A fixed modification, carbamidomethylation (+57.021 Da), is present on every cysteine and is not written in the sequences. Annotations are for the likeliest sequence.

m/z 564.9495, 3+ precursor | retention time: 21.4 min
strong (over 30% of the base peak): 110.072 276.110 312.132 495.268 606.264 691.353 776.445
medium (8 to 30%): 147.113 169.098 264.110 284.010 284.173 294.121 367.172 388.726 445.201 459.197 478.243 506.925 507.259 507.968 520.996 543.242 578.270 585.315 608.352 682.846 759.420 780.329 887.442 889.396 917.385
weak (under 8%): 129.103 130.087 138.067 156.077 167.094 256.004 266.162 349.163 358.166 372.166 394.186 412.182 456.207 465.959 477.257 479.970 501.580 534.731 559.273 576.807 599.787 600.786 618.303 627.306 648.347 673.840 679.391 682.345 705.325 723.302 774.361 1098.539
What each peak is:
ion	m/z
y1+ +K	147.113
y2+ +H	284.173
y4+ +PN	495.268
y5+ +I	608.352
y6+ +A	679.391
y7+ +P	776.445
y7++	388.726
y11++	585.315
y13++ +PD	691.353
y14+++ +H	506.925
b3+ +SSH	312.132
b7+	723.302
b8+ +G	780.329
b9+ +H	917.385
b9++	459.197
b11++ +PA	543.242
b12++ +I	599.787
b14++ +PN	705.325
y1-H2O+	129.103
y1-NH3+	130.087
y2-H2O+	266.162
y4-NH3+	478.243
y7-NH3+	759.420
y9-NH3++	477.257
y11-NH3++	576.807
y13-H2O++	682.345
y13-NH3++	682.846
b3-H2O+	294.121
b11-NH3++	534.731
a9+	889.396
prec-NH3+++	559.273
internal-PA	169.098
internal-PNH	349.163
internal-AQGH	394.186
internal-PDAQ	412.182
internal-PDAQGH	606.264
imm. H	110.072
y14+++ M+1	507.259
Ranking:
1. SSHPDAQGHPAIPNHK - very strong
Mods: none | Molecular formula: C72H109N25O23 | Calculated monoisotopic mass: 1691.8128 Da | Error: +8.2 ppm | Share of listed intensity explained: 75% | From protein: NHS-like protein 2 (NHSL2, Q5HYW2) | Residues: 612-627 | Measured neutral mass: 1691.827 Da | Order taken from the database: P4-D5, A6-Q7, P13-N14

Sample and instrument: The sample comes from Homo sapiens. Ion dissociation was performed by HCD.